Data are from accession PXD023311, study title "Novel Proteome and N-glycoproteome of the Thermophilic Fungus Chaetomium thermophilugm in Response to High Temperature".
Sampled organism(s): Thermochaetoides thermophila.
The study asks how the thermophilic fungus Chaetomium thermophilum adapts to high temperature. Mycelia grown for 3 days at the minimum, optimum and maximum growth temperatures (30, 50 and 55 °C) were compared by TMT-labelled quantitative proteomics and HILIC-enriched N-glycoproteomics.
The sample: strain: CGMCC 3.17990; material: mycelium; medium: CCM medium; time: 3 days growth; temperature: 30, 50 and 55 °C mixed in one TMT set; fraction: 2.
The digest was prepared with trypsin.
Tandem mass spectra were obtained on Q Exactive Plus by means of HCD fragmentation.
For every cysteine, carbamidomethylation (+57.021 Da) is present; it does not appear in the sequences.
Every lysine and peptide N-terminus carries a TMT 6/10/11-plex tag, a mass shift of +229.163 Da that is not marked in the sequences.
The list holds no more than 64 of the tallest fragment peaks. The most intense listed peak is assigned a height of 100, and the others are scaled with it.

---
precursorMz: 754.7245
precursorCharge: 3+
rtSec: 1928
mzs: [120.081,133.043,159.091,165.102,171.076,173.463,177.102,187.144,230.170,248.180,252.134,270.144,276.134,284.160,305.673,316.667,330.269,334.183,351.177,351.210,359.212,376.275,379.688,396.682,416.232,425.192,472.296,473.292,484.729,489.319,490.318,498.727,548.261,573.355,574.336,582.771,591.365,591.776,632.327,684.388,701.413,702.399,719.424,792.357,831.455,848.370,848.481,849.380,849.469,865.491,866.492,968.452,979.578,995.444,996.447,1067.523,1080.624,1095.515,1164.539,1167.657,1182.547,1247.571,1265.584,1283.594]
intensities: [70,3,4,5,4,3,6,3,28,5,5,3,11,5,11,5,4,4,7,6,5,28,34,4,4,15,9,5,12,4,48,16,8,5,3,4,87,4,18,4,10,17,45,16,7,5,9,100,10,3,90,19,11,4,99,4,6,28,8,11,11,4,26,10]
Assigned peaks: 376.275 (y(1)+ +K), 490.318 (y(2)+ +N), 591.365 (y(3)+ +T), 719.424 (y(4)+ +Q), 866.492 (y(5)+ +F), 979.578 (y(6)+ +I), 1080.624 (y(7)+ +T), 1167.657 (y(8)+ +S), 359.212 (b(1)+ +E), 472.296 (b(2)+ +L), 632.327 (b(3)+ +C), 792.357 (b(4)+ +C), 849.380 (b(5)+ +G), 996.447 (b(6)+ +F), 1095.515 (b(7)+ +V), 1182.547 (b(8)+ +S), 1283.594 (b(9)+ +T), 473.292 (y(2)-NH3+), 573.355 (y(3)-H2O+), 574.336 (y(3)-NH3+), 701.413 (y(4)-H2O+), 702.399 (y(4)-NH3+), 351.210 (y(4)-H2O++), 848.481 (y(5)-H2O+), 849.469 (y(5)-NH3+), 1164.539 (b(8)-H2O+), 1265.584 (b(9)-H2O+), 968.452 (a(6)+), 1067.523 (a(7)+), 276.134 (int. FQ), 120.081 (Imm-F), 133.043 (Imm-C(cam)), 230.170 (tag ion)
Candidate peptides:
1. ELCCGFVSTIFQTNK, 0.99
Modifications: only the fixed ones
Calculated monoisotopic mass: 2261.1590 Da
Bond coverage: 14 of 14
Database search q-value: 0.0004
Precursor neutral mass: 2261.152 Da
Residues the ladder does not order: none